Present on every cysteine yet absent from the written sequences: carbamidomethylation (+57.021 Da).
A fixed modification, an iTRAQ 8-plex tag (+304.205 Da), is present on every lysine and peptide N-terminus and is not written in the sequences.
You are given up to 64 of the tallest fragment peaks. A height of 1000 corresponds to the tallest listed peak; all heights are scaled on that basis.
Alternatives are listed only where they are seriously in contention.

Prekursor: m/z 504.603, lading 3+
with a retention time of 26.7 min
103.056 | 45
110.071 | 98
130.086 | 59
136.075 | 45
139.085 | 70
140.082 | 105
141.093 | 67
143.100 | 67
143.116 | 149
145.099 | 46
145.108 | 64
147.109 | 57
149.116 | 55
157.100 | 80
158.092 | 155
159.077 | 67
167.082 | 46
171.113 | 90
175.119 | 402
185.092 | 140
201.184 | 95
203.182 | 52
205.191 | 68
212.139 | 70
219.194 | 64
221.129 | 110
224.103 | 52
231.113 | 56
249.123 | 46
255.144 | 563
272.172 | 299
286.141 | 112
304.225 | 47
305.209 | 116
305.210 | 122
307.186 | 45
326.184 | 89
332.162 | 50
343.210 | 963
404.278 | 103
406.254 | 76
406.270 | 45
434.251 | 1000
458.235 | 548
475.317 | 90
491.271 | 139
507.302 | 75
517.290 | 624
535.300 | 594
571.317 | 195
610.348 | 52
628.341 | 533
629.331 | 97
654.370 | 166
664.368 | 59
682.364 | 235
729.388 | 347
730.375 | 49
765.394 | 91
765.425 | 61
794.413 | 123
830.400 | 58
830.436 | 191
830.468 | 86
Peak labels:
- y1, 175.119
- y2, 272.172
- y3, 343.210
- y4, 458.235
- y5, 571.317
- y6, 628.341
- y7, 729.388
- y8, 830.436
- b1, 434.251
- b2, 535.300
- b3, 682.364
- y1-NH3, 158.092
- y2-NH3, 255.144
- y3-NH3, 326.184
- b2-H2O, 517.290
- b3-H2O, 664.368
- b4-H2O, 765.394
- a1, 406.254
- a2, 507.302
- a3, 654.370
- int(GL-CO), 143.116
- int(TG), 159.077
- int(GL), 171.113
- int(TF-CO), 221.129
- int(TF-H2O), 231.113
- int(TF), 249.123
- int(GLD), 286.141
- intact tag, 305.210
Leading candidate: ETFTTGLDAPR, very strong
Modified residues: only the fixed ones
Elemental formula: C59[13C]7H106N17[15N]O22
Calculated mass: 1510.7934 Da
Backbone bonds with an ion: 10 of 10
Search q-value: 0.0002
Protein match: Tenascin C (TNC, A0ABI7X4E5)
Location: 887-897

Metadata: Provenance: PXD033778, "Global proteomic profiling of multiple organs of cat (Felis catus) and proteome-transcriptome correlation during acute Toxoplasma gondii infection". Derived from Felis catus. Experimental condition: time: 7 days post-infection. The peptides come from proteins digested with trypsin. Instrument for these spectra: TripleTOF 5600.